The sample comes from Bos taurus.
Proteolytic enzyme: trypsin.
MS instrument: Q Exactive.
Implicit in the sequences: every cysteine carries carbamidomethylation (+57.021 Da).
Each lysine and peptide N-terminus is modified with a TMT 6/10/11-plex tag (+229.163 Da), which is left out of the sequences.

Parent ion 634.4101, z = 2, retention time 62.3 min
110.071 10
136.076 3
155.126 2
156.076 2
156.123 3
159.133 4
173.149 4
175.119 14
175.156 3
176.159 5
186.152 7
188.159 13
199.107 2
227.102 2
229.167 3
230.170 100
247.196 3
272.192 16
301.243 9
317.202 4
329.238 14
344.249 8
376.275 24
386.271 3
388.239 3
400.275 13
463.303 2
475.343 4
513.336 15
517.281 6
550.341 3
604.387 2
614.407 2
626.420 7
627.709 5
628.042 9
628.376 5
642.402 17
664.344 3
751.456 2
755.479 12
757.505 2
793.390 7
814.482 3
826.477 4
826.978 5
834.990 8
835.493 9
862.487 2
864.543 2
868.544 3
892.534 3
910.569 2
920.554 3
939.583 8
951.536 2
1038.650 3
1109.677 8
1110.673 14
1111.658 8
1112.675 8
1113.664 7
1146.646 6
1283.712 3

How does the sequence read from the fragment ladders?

Since the precursor at m/z 634.4101 has charge 2+, its neutral mass is 1266.806 Da.

y series, C-terminal end first, starting from the mass of water plus a proton (19.018):
y1 376.275: +357.257 = K(+229.16)
y2 513.336: +137.061 = H
y3 626.420: +113.084 = L/I
y5 868.544: +242.124 = a gap, perhaps E + L/I
y6 939.583: +71.039 = A
What remains between the final y ion and the whole peptide (MH+)? 328.23 = V with the terminal +229.16

From the N-terminus, the b series, with one proton (1.007) as its origin:
b1 329.238: +328.231 = V with the terminal +229.16
b2 400.275: +71.037 = A
b4 642.402: +242.127 = a gap, perhaps E + L/I
b5 755.479: +113.077 = L/I
MH+ - H2O - last b ion: 494.32 = a gap, perhaps H + K(+229.16)

That gives VA[242.127]LHK; these steps do not settle the rest. Read L as L or I.

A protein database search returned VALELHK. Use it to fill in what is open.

The gap of 242.127 is LE, calculated 242.127.
Its calculated mass is 1266.807 Da, and the precursor gives 1266.806.

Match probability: 95%
Fragment assignments:
imm(H)	110.071
tag ion	230.170
a1	301.243
b1	329.238
y1	376.275
b2	400.275
y2	513.336
a4	614.407
y3	626.420
b4	642.402
b5	755.479
y5	868.544
y6	939.583